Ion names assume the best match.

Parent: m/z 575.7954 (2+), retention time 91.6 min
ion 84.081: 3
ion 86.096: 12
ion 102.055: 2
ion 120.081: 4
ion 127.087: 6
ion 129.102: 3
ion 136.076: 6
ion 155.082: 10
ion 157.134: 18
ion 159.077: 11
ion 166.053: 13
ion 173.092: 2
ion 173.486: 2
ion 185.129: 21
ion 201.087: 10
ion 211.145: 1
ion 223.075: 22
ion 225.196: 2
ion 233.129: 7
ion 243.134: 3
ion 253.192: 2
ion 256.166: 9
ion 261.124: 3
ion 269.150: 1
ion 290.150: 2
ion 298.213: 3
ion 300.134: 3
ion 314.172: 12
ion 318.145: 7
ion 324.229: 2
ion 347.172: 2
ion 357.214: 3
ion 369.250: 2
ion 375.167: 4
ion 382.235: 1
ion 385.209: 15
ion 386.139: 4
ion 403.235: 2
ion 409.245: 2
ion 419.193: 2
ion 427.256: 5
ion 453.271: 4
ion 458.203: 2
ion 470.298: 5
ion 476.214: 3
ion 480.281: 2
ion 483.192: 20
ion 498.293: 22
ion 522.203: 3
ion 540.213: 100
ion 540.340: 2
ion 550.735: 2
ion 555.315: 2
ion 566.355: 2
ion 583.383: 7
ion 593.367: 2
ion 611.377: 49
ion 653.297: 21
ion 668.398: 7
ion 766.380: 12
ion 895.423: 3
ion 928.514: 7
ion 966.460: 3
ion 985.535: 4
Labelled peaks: 166.053 -> y1, 223.075 -> y2, 386.139 -> y3, 483.192 -> y4, 540.213 -> y5, 653.297 -> y6, 766.380 -> y7, 895.423 -> y8, 966.460 -> y9, 185.129 -> b2, 256.166 -> b3, 385.209 -> b4, 498.293 -> b5, 611.377 -> b6, 668.398 -> b7, 928.514 -> b9, 985.535 -> b10, 159.077 -> y2-CH4SO, 419.193 -> y4-CH4SO, 476.214 -> y5-CH4SO, 480.281 -> b5-H2O, 593.367 -> b6-H2O, 157.134 -> a2, 357.214 -> a4, 470.298 -> a5, 583.383 -> a6, 127.087 -> int. GP-CO, 155.082 -> int. GP, 173.092 -> int. AE-CO, 201.087 -> int. AE, 233.129 -> int. PY-CO, 243.134 -> int. EL, 261.124 -> int. PY, 314.172 -> int. LAE, 318.145 -> int. GPY, 375.167 -> int. GPYG, 427.256 -> int. LAEL, 86.096 -> imm L/I, 102.055 -> imm E, 136.076 -> imm Y
Candidate: ALAELLGPYGM[Oxidation] (confidence 99%)
Modified residues: oxidation on M11
Theoretical neutral mass: 1149.5740 Da
Share of listed intensity explained: 90%
Source protein: Nck-associated protein 1-like (NCKAP1L, P55160)
Organism: Homo sapiens

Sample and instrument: The specimen is from Homo sapiens. Recorded for this sample: run type: fraction series; strain: SK-N-MC expressing HLA-A*02:01; material: cells; health: Ewing sarcoma; treatment: interferon gamma; dose: 100 IU/mL; time: 24 h; extract: HLA class I peptides (bb7.2 immunoprecipitation); fraction: 4. Note that the peptides were measured with no protease digestion. Mass spectrometer Orbitrap Fusion, fragmentation HCD.